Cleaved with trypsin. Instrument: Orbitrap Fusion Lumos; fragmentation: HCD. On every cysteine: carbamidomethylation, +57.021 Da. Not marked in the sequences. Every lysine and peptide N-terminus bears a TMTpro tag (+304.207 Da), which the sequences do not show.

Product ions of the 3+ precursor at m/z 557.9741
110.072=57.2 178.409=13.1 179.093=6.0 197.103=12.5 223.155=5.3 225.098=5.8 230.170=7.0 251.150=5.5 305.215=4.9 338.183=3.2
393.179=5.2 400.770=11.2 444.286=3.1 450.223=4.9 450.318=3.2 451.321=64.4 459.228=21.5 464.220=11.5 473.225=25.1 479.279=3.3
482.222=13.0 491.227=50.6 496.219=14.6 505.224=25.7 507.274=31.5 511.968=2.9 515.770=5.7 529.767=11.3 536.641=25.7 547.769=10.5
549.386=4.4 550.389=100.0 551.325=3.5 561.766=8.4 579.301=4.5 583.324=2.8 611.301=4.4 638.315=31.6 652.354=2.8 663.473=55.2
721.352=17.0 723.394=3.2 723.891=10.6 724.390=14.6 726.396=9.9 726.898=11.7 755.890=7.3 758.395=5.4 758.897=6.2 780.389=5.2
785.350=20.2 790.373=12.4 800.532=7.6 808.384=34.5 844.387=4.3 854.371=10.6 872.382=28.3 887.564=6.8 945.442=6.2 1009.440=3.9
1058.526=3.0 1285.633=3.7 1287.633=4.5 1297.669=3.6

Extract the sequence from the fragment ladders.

The precursor ion at m/z 557.9741 carries charge 3+, so its neutral mass is 1670.900 Da.

y series | from C-terminus | start H2O + H+ (19.018):
y1 451.321: +432.303 = K(+304.21)
y2 550.389: +99.068 = V
y3 663.473: +113.084 = L/I
y4 800.532: +137.059 = H
y5 887.564: +87.032 = S
How far from the last y ion to MH+? 784.34 = a gap, left open

b series (read from the N-terminus; start 1.007, a proton):
b2 507.274: +506.267 = a gap (could be A + M, or D + S, after taking off the terminal +304.21, in either order)
b3 638.315: +131.041 = M
b4 785.350: +147.035 = M(+15.99)
b5 872.382: +87.032 = S
b6 1009.440: +137.058 = H
Subtract the last b ion from the whole peptide (MH+, less water): 644.46 = a gap, left open

Partial sequence: [506.267 Da]MM(+15.99)SHLVK. I and L are not distinguished.

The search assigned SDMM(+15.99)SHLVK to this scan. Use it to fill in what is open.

Gap 506.267 -> (+304.21)-SD (506.266)
Total: 1670.898 Da calculated, 1670.900 Da from the precursor.

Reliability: 99%
What each peak is: 110.072 immonium H, 197.103 internal-SH-CO, 223.155 internal-HL-CO, 225.098 internal-SH, 251.150 internal-HL, 305.215 intact tag, 338.183 internal-SHL, 400.770 y4^2, 444.286 y5^2, 451.321 y1, 479.279 a2, 496.219 b6-H2O^2, 505.224 b6^2, 507.274 b2, 536.641 prec-CH4SO^3, 550.389 y2, 551.325 y7-CH4SO^2, 561.766 b7^2, 583.324 y7^2, 611.301 b8^2, 638.315 b3, 663.473 y3, 721.352 b4-CH4SO, 785.350 b4, 800.532 y4, 808.384 b5-CH4SO, 844.387 a5, 854.371 b5-H2O, 872.382 b5, 887.564 y5, 945.442 b6-CH4SO, 1009.440 b6, 1058.526 b7-CH4SO